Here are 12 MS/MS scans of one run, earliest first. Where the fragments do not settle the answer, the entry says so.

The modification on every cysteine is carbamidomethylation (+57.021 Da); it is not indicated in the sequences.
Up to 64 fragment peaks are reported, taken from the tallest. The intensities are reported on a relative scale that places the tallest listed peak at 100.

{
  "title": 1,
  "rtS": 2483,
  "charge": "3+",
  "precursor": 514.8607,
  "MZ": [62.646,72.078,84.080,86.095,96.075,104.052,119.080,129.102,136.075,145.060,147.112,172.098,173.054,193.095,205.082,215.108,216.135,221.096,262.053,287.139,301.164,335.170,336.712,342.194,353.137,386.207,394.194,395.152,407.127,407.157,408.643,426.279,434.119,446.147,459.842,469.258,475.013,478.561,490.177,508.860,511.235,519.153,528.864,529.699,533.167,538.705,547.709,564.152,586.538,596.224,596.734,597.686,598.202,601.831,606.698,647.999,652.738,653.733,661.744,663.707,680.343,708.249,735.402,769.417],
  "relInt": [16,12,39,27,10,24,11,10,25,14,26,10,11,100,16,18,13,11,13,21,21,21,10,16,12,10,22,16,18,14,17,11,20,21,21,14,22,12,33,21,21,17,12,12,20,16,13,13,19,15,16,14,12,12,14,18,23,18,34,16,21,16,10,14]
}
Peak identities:
y1 +K	147.112
y4 +HNA	469.258
y9 2+	538.705
y10 2+ +D	596.224
y11 2+ +M	661.744
b2 +GY	221.096
y1-H2O	129.102
y9-H2O 2+	529.699
y11-H2O 2+	652.738
a2	193.095
precursor-H2O 3+	508.860
internal-DSGF	407.157
imm K-NH3	84.080
imm M	104.052
imm Y	136.075
Top hit: GYMDSGFDYHNAK, carrying a calcium ion in place of two protons (+37.947 Da) at an undetermined site
Confidence: 0.40
Not ruled out: anything else - 0.60
Measured neutral mass: 1541.560 Da

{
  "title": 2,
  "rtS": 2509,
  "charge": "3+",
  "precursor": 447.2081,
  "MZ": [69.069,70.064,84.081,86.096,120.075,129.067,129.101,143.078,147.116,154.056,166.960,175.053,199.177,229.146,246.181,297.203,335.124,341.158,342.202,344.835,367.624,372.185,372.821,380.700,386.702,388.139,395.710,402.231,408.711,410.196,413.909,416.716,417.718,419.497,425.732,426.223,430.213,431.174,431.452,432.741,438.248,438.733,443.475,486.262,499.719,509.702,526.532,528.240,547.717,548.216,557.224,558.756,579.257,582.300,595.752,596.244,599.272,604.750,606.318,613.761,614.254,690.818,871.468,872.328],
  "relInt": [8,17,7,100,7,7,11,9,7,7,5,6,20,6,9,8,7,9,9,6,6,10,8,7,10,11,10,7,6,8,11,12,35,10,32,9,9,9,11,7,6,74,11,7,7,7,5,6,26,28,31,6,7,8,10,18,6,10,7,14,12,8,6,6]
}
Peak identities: -
Top hit: unknown
Measured neutral mass: 1338.602 Da

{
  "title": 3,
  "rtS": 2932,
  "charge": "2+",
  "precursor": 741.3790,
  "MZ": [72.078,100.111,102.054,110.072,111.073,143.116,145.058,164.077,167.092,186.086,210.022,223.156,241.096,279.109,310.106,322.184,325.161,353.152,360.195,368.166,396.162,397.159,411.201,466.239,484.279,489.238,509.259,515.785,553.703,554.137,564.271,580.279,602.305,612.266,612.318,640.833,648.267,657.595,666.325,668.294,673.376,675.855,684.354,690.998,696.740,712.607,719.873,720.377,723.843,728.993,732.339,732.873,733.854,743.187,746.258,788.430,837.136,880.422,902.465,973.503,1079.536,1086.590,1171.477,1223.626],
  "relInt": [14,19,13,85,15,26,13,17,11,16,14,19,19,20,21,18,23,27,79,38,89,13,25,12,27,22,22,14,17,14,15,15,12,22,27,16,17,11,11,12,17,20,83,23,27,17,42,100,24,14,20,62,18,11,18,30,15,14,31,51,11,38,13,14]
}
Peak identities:
y3 +ANR	360.195
y4 +E	489.238
y7 +SVL	788.430
y8 +N	902.465
y9 +A	973.503
y10 +L	1086.590
y11 +H	1223.626
y11 2+	612.318
y12 2+ +G	640.833
y13 2+ +S	684.354
b4	396.162
b6 +LA	580.279
b9 +NSV	880.422
b3-H2O	241.096
a4	368.166
precursor-NH3 2+	732.873
internal-AN	186.086
internal-HLA	322.184
imm V	72.078
imm E	102.054
imm H	110.072
Top hit: (carb)-ASGHLANSVLEANR
Confidence: 0.85
Not ruled out: anything else - 0.15
Theoretical neutral mass: 1480.7383 Da; Measured neutral mass: 1480.743 Da; Residues whose order the peaks leave open: S8-V9, A12-R14

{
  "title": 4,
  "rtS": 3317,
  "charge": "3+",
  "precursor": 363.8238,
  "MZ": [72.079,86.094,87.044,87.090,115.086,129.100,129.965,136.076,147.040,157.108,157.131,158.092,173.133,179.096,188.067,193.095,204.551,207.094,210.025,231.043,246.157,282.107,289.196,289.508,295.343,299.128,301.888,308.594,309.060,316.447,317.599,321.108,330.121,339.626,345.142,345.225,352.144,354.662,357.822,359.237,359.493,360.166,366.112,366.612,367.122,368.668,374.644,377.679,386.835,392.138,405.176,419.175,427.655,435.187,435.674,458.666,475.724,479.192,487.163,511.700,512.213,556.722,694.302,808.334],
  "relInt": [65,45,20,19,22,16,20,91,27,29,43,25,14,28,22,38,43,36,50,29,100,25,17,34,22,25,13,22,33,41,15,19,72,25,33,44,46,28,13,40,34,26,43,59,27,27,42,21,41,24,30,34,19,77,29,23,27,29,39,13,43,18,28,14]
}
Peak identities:
y2 +AR	246.157
y3 +L	359.237
y4 +D(ca)	512.213
y6 2+ +IE	377.679
y7 2+ +D	435.187
y1-H2O	157.108
y1-NH3	158.092
y6-H2O 2+	368.668
a2	193.095
precursor-H2O 3+	357.822
imm L/I	86.094
imm Y	136.076
Top hit: GYDIEDLAR + a calcium ion in place of two protons (+37.947 Da) (site open)
Confidence: 0.90
Species: Haloferax mediterranei; Measured neutral mass: 1088.450 Da

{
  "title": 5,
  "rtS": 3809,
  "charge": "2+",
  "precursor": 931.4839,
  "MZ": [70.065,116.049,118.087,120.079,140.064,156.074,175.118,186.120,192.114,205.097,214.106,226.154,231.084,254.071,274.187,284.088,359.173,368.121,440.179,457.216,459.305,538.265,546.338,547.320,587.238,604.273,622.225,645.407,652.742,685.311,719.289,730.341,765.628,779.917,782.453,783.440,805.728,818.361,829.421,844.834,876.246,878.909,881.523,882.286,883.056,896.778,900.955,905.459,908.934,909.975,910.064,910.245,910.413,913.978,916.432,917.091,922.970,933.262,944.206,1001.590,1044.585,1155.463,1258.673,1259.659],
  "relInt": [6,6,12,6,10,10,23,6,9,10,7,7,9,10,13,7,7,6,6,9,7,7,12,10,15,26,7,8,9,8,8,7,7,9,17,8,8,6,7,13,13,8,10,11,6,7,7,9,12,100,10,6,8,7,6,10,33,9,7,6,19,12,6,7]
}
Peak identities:
y1 +R	175.118
y2 +V	274.187
y4 +TK(carb)	546.338
y5 +V	645.407
y6 +H	782.453
y7 +V	881.523
y8 +Y	1044.585
y10 +DV	1258.673
y14 2+	829.421
b2 +FG	205.097
b6	604.273
b7 +D	719.289
b8 +V	818.361
b6-NH3	587.238
precursor-NH3 2+	922.970
imm F	120.079
Top hit: FGGQDVDVYVHVTK(carb)VR
Confidence: 0.85
Not ruled out: anything else - 0.15
Theoretical neutral mass: 1860.9482 Da; Species: Haloferax mediterranei; Measured neutral mass: 1860.953 Da; Residues whose order the peaks leave open: F1-G2, G3-V6, T13-K14

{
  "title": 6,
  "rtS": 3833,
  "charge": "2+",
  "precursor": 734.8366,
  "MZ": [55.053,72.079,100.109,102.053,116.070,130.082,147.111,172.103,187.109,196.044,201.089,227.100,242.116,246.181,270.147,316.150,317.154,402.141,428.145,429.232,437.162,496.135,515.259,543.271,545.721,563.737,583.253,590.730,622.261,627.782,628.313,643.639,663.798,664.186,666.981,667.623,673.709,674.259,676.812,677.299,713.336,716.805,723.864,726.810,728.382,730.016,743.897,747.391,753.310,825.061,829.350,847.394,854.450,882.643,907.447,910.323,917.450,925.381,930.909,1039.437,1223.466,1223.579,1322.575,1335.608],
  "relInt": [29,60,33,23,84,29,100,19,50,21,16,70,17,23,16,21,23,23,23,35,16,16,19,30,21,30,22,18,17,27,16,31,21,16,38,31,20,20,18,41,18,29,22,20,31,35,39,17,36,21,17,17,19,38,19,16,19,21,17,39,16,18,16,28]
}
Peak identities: -
Top hit: no reliable match
Measured neutral mass: 1467.659 Da

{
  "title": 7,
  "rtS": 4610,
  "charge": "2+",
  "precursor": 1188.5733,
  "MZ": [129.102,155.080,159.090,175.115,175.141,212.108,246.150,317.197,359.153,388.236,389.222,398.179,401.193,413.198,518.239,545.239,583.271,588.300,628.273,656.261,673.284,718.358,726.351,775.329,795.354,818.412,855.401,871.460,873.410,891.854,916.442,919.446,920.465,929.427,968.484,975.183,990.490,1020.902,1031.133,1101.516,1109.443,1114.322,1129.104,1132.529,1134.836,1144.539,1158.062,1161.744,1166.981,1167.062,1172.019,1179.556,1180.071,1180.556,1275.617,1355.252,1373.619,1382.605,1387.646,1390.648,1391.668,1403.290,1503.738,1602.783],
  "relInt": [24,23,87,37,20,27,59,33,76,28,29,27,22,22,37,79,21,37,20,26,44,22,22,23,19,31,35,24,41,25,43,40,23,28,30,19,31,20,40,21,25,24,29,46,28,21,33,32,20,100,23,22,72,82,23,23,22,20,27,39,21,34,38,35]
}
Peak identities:
y3 +AAR	317.197
y4 +A	388.236
y6 +EA	588.300
y8 +TE	818.412
y9 +T	919.446
y10 +A	990.490
y12 +NK(carb)	1275.617
y13 +D	1390.648
y14 +L	1503.738
y15 +V	1602.783
b4	359.153
b5 +W	545.239
b6 +Q	673.284
b8 +TV	873.410
b10 +LD	1101.516
y11-NH3	1144.539
y13-NH3	1373.619
b2-H2O	155.080
b6-NH3	656.261
b8-H2O	855.401
b9-H2O	968.484
precursor-H2O 2+	1179.556
precursor-NH3 2+	1180.071
imm W	159.090
Top hit: ATDAWQTVLDNK(carb)ATTEEAAAAR
Confidence: 0.90
Theoretical neutral mass: 2375.1353 Da; Species: Haloferax mediterranei; Measured neutral mass: 2375.132 Da; Residues whose order the peaks leave open: A1-A4, N11-K12, T15-E16, E17-A18, A20-R22

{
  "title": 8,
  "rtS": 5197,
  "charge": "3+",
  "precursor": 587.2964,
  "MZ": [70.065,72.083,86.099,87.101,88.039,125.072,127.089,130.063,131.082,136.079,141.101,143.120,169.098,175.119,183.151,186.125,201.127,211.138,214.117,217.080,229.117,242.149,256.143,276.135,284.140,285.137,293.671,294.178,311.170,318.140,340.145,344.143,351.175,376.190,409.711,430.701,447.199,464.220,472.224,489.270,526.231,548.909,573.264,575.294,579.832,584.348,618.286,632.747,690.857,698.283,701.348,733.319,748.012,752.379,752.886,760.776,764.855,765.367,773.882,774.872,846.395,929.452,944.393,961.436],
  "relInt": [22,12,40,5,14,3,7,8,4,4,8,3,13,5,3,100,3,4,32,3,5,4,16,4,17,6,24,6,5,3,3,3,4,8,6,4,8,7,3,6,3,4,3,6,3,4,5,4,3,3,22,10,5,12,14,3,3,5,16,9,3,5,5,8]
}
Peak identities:
y1 +R	175.119
y3 +NS	376.190
y4 +L	489.270
y5 2+ +P	293.671
y6 +D	701.348
y6 2+	351.175
y8 +DI	929.452
y12 2+	773.882
b2 +NV	214.117
b3 +P	311.170
y12-NH3 2+	765.367
a2	186.125
internal-DI	229.117
internal-PW-CO	256.143
internal-PW	284.140
internal-DID	344.143
internal-PWY	447.199
imm P	70.065
imm V	72.083
imm L/I	86.099
imm D	88.039
imm L/I isotope	87.101
Top hit: NVPWYK(carb)DIDPLNSR
Confidence: 0.85
Not ruled out: anything else - 0.15
Theoretical neutral mass: 1758.8689 Da; Species: Haloferax mediterranei; Measured neutral mass: 1758.867 Da; Residues whose order the peaks leave open: N1-V2, W4-K6, D7-I8, N12-S13

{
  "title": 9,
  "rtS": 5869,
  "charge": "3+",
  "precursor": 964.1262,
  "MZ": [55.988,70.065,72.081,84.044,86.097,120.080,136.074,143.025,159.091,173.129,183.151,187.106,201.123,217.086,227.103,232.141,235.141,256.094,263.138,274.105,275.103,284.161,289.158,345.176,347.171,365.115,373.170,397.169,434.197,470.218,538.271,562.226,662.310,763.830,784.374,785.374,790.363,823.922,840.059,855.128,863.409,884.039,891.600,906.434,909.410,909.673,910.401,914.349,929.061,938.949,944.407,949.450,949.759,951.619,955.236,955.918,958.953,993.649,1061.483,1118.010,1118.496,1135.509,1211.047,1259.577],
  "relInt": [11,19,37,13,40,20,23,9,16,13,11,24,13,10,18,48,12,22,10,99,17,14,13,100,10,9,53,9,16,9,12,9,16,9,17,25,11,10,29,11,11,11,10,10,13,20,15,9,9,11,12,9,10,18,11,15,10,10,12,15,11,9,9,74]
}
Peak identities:
y2 +GR	232.141
y3 +N(deam)	347.171
y4 +S	434.197
y6 +LD	662.310
y8 +LM	906.434
y19 2+	1118.010
y21 2+ +SV	1211.047
y22 2+ +P	1259.577
b3 +ASD	274.105
b4 +V	373.170
b5 +P	470.218
b3-H2O	256.094
a4	345.176
internal-SV	187.106
internal-PE	227.103
internal-VPS	284.161
imm P	70.065
imm V	72.081
imm E-H2O	84.044
imm L/I	86.097
imm W	159.091
Top hit: ASDVPSVNTDADRPEWMLLMLDSN(deam)GR
Confidence: 0.90
Theoretical neutral mass: 2889.3273 Da; Species: Haloferax mediterranei; Measured neutral mass: 2889.357 Da; Residues whose order the peaks leave open: A1-D3, S6-V7, N8-L18, L19-M20, L21-D22, G25-R26

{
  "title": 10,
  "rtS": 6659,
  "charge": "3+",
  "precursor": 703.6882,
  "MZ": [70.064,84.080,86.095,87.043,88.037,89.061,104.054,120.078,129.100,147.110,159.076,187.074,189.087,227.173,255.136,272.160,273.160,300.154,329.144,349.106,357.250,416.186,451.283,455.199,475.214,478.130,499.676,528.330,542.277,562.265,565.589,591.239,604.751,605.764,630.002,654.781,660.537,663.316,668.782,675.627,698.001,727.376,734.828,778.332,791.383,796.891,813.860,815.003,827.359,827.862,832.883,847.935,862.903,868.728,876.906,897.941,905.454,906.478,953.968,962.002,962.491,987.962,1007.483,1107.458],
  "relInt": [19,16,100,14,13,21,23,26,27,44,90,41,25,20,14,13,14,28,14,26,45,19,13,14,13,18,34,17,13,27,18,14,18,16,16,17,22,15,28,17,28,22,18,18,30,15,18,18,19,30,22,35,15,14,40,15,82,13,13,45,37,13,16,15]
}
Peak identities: -
Top hit: no confident match
Measured neutral mass: 2108.043 Da

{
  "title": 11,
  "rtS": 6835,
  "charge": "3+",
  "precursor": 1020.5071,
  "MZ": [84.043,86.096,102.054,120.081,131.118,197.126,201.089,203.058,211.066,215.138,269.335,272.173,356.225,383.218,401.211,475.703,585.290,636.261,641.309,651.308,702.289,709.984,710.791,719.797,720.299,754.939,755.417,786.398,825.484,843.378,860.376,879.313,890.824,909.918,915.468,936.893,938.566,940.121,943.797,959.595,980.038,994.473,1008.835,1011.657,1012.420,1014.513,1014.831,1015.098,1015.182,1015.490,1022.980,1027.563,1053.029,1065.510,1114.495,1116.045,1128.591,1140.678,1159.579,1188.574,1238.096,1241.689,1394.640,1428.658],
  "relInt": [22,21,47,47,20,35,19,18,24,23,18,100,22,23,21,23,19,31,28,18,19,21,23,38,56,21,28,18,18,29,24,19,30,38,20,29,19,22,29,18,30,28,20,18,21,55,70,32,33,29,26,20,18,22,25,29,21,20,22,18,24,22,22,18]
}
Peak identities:
y2 +PR	272.173
y3 +E	401.211
y7	786.398
y9 +IQ	1027.563
y10 +T	1128.591
y11 +L	1241.689
y14 2+ +PAV	754.939
y22 2+	1238.096
b6	585.290
b8 +EE	843.378
a1	102.054
a2	215.138
precursor-H2O 3+	1014.513
precursor-NH3 3+	1014.831
imm L/I	86.096
Top hit: ELEGGVEELTEVDLPAVLTIQTGINEPR plus a calcium ion in place of two protons (+37.947 Da), site not determined
Confidence: 0.40
Not ruled out: anything else - 0.60
Measured neutral mass: 3058.499 Da

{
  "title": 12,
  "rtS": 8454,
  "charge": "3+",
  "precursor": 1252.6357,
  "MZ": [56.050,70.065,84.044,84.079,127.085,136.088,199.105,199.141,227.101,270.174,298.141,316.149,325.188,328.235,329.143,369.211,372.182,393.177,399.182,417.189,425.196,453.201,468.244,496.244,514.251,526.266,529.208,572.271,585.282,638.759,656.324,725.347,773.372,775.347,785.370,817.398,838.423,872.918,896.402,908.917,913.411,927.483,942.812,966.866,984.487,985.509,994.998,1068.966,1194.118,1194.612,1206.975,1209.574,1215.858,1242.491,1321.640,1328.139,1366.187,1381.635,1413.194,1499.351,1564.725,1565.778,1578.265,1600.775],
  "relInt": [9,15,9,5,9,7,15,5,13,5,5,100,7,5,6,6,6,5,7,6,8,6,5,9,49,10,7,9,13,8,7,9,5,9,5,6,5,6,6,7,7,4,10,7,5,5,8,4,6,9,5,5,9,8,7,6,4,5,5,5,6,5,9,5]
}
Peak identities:
y3 +PEA	316.149
y4 +T	417.189
y5 +P	514.251
y6 +A	585.282
y7 +A	656.324
y8 +E	785.370
y10 +GA	913.411
b2 +VV	199.141
y3-H2O	298.141
y4-H2O	399.182
y5-H2O	496.244
b18-H2O 2+	985.509
b26-H2O 2+	1413.194
internal-EQA	329.143
imm P	70.065
imm E-H2O	84.044
Top hit: VVAASVDTFLHYAEEIAK(carb)IEQAELTAGAEAAPTPEA
Confidence: 0.35
Not ruled out: anything else - 0.65
Measured neutral mass: 3754.885 Da

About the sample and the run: Species: Haloferax mediterranei ATCC 33500. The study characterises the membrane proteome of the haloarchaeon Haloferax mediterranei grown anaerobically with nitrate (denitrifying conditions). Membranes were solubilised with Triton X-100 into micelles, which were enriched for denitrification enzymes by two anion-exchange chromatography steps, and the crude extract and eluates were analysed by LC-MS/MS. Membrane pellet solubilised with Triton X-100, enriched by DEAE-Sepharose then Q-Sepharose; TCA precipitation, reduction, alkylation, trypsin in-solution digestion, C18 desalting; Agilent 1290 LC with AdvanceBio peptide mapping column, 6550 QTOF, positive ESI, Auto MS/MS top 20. Conditions of this sample: strain: R-4 (ATCC 33500); material: membrane fraction (detergent micelles); genotype: wild type; treatment: anaerobic with 50 mM nitrate (denitrifying); time: 6 days anaerobic incubation; medium: 20% salt water with 0.5% yeast extract; extract: Triton X-100 solubilised membrane proteins; method: reversed-phase peptide LC, positive ESI QTOF, Auto MS/MS. Peptides were generated by digestion with trypsin. Fragmentation by CID.